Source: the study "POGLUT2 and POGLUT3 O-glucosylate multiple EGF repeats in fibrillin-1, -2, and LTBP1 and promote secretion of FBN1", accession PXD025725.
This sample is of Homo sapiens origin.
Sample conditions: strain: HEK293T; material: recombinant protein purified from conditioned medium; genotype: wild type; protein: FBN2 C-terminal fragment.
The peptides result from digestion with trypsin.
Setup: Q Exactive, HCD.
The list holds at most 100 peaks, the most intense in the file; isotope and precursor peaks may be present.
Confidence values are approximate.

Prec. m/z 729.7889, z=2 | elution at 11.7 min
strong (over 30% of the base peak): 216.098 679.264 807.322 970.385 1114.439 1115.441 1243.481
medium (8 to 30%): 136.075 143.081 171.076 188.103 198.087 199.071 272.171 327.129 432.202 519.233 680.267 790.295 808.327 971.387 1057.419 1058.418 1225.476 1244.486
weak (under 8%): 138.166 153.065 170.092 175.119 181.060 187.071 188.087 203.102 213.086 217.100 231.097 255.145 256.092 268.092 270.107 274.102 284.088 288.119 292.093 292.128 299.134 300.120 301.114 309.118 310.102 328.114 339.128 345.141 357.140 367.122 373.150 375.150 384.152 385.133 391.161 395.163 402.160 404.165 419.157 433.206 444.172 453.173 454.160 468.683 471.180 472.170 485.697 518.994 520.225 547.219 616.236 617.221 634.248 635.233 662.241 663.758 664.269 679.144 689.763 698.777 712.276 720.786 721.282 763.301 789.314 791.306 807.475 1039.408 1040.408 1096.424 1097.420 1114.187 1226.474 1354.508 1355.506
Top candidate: NTEGSYQC[+57.0215]SC[+57.0215]PR
Estimated confidence: 0.99
Not ruled out: n/a
Modified residues: carbamidomethylation on C8 and carbamidomethylation on C10 | Formula: C56H87N19O23S2 | Explained intensity: 87% | Backbone bonds with an ion: 10 of 11 | Source protein: Fibrillin-2 (FBN2, P35556) | Organism: Homo sapiens | Residues whose order the peaks leave open: N1-T2
Assigned peaks: {"136.075": "immonium Y", "175.119": "y1+", "187.071": "internal EG", "188.103": "a2+", "198.087": "b2-H2O+", "199.071": "b2-NH3+", "203.102": "internal TE-CO", "213.086": "internal TE-H2O", "216.098": "b2+", "217.100": "b2+ M+1", "231.097": "internal TE", "255.145": "y2-NH3+", "256.092": "internal EGS-H2O", "270.107": "internal TEG-H2O", "272.171": "y2+", "274.102": "internal EGS", "288.119": "internal TEG", "292.128": "internal YQ", "327.129": "b3-H2O+", "328.114": "b3-NH3+", "345.141": "b3+", "375.150": "internal TEGS", "384.152": "b4-H2O+", "385.133": "b4-NH3+", "395.163": "y6-H2O++", "402.160": "b4+", "404.165": "y6++", "432.202": "y3+", "433.206": "y3+ M+1", "471.180": "b5-H2O+", "472.170": "b5-NH3+", "485.697": "y7++", "519.233": "y4+", "634.248": "b6-H2O+", "635.233": "b6-NH3+", "662.241": "y5-NH3+", "663.758": "y11-H2O++", "679.264": "y5+", "680.267": "y5+ M+1", "720.786": "prec-H2O++", "721.282": "prec-H2O++ M+1", "789.314": "y6-H2O+", "790.295": "y6-NH3+", "807.322": "y6+", "808.327": "y6+ M+1", "970.385": "y7+", "971.387": "y7+ M+1", "1039.408": "y8-H2O+", "1040.408": "y8-H2O+ M+1", "1057.419": "y8+", "1058.418": "y8+ M+1", "1096.424": "y9-H2O+", "1097.420": "y9-H2O+ M+1", "1114.439": "y9+", "1115.441": "y9+ M+1", "1225.476": "y10-H2O+", "1226.474": "y10-H2O+ M+1", "1243.481": "y10+", "1244.486": "y10+ M+1"}